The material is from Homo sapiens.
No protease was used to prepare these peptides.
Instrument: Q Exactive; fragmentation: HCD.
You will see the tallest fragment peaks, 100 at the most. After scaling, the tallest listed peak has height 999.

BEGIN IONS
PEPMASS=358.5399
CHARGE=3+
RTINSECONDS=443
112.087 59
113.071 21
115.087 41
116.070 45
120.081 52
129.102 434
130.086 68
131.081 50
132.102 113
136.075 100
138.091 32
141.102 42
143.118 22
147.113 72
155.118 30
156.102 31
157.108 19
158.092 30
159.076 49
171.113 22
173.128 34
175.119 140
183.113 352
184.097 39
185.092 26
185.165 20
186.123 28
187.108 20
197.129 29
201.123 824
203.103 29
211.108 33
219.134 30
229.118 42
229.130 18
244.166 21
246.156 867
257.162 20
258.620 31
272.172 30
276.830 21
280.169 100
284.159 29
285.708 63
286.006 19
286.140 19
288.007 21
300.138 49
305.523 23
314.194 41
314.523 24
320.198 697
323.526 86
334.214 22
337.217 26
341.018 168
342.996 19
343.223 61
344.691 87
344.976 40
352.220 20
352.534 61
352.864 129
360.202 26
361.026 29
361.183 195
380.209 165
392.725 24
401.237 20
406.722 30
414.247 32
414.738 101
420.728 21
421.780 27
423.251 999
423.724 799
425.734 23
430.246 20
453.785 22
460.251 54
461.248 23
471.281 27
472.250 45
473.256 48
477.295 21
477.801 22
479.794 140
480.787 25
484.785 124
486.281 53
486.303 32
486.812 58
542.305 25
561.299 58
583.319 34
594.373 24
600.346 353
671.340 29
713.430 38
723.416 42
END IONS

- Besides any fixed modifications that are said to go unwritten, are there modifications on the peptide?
  No, nothing to report.

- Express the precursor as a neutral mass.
  Multiplying (m/z − 1.00728) by 3 gives a neutral mass of 1072.598 Da.

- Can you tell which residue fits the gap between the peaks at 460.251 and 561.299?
  That is a gap of 101.048, so it matches threonine (T) (residue mass 101.048).

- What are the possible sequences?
  DLKRTVDAR (confident)

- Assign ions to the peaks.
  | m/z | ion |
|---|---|
| 112.09 | R-17 immonium |
| 157.11 | y1-18 |
| 158.09 | y1-17 |
| 175.12 | y1 |
| 201.12 | a2 |
| 211.11 | b2-18 |
| 229.12 | b2 |
| 229.13 | y2-17 |
| 246.16 | y2 |
| 257.16 | b4^2 |
| 286.14 | internal-VDA |
| 320.20 | y8^3 |
| 352.53 | p-18^3 |
| 352.86 | p-17^3 |
| 361.18 | y3 |
| 414.25 | y7-18^2 |
| 423.25 | y7^2 |
| 460.25 | y4 |
| 471.28 | y8-17^2 |
| 472.25 | internal-RTVD |
| 479.79 | y8^2 |
| 561.30 | y5 |
| 713.43 | b6 |